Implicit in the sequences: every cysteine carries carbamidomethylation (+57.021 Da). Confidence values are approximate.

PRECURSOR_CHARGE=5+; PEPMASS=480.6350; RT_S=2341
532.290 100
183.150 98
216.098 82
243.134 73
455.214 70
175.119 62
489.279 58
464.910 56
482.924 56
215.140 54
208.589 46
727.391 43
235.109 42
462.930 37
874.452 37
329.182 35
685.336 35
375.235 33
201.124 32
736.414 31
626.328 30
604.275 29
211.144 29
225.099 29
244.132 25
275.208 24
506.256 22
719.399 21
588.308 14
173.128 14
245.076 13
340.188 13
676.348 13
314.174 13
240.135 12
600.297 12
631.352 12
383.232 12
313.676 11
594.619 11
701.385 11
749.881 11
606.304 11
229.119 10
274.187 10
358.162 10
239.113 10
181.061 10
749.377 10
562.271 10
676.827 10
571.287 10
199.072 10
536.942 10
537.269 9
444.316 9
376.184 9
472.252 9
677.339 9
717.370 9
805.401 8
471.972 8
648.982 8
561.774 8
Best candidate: PLEDFGNEKTQEHFTHNTVR
Match confidence: 0.99
Chemical formula: C104H155N31O35
Calculated monoisotopic mass: 2398.1302 Da
Precursor mass error: +3.5 ppm
Intensity explained: 50%
Bond coverage: 13 of 19
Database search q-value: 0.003
From protein: Serine/threonine-protein phosphatase (PPP3CA, A0ABI7YKJ5)
Observed mass: 2398.139 Da
Peptide ends: one end was not made by the enzyme
Order not shown by the fragments: P1-L2, F5-E8, T10-E12
Ion assignments:
m/z 173.128: internal TV-CO
m/z 175.119: y1
m/z 183.150: a2
m/z 201.124: internal TV
m/z 211.144: b2
m/z 216.098: internal NT
m/z 239.113: internal TH
m/z 243.134: y6+++
m/z 245.076: internal ED
m/z 274.187: y2
m/z 313.676: y5++
m/z 340.188: b3
m/z 358.162: internal LED
m/z 375.235: y3
m/z 455.214: b4
m/z 472.252: y4-NH3
m/z 489.279: y4
m/z 506.256: y8++
m/z 561.774: y9-H2O++
m/z 562.271: y9-NH3++
m/z 648.982: y16+++
m/z 676.827: y11-NH3++
m/z 685.336: y11++
m/z 727.391: y6
m/z 749.377: y12++
m/z 749.881: y12++ isotope
m/z 805.401: y13-NH3++
m/z 874.452: y7

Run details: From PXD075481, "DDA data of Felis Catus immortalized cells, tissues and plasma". Organism: Felis catus. Peptides were generated by digestion with trypsin. Fragmentation by HCD; spectra measured on Q Exactive HF.